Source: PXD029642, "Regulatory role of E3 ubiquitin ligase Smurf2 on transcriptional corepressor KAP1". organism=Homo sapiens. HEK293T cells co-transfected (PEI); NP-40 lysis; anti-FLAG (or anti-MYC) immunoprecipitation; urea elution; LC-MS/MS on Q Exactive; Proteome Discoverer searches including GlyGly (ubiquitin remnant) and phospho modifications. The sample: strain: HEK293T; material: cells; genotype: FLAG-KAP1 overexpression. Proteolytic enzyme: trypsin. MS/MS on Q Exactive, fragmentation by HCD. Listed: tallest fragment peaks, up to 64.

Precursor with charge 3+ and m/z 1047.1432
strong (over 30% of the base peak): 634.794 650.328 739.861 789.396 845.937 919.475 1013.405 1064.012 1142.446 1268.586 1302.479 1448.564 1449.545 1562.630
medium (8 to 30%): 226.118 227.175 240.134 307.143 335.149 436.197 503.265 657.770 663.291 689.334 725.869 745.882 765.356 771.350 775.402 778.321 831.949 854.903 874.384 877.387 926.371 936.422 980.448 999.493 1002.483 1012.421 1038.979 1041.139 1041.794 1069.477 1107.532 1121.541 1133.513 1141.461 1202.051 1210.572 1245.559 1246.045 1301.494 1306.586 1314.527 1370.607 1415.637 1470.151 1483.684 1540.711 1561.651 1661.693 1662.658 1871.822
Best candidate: none found
Precursor neutral mass: 3138.408 Da